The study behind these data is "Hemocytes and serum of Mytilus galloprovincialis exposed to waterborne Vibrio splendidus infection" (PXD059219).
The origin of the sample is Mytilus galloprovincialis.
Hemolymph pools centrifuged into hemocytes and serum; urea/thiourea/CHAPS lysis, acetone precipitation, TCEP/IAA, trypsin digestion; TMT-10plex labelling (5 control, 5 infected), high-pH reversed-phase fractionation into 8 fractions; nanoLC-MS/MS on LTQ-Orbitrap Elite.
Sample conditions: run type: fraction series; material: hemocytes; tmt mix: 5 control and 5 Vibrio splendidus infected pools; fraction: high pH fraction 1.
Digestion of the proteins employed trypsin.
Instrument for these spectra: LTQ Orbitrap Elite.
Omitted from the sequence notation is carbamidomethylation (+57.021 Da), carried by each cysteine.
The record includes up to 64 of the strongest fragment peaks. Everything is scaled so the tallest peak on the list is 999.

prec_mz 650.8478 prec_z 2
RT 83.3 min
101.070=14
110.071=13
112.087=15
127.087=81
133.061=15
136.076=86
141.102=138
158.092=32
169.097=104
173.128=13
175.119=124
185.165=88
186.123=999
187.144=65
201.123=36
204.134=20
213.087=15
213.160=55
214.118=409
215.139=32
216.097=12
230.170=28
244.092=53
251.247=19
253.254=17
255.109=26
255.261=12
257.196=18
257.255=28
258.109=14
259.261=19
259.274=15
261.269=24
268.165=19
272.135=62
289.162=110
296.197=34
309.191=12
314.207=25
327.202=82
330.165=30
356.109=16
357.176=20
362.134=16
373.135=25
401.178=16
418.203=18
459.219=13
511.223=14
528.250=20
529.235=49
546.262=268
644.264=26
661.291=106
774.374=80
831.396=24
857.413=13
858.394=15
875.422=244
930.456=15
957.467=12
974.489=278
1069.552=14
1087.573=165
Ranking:
  NVIVTIDQENR 99%
Modifications: none; Precursor error: +2.1 ppm; Matched intensity: 82%; Cleavages seen: 9 of 10; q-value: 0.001; Observed mass: 1299.681 Da
Explained peaks:
ion	m/z
Imm-Q	101.070
Imm-R-NH3	112.087
y_1-NH3	158.092
int. VT-CO	173.128
y_1	175.119
int. VI-CO	185.165
a_2	186.123
int. TI-CO	187.144
int. VT	201.123
int. VI	213.160
b_2	214.118
int. TI	215.139
int. DQ-CO	216.097
int. DQ	244.092
int. QE	258.109
y_2-NH3	272.135
y_2	289.162
int. IVT-H2O	296.197
b_3-H2O	309.191
int. IVT	314.207
b_3	327.202
int. TID	330.165
int. IDQ	357.176
int. DQE	373.135
y_3-NH3	401.178
y_3	418.203
y_4-H2O	528.250
y_4-NH3	529.235
y_4	546.262
y_5-NH3	644.264
y_5	661.291
y_6	774.374
y_7-H2O	857.413
y_7-NH3	858.394
y_7	875.422
y_8-NH3	957.467
y_8	974.489
y_9-H2O	1069.552
y_9	1087.573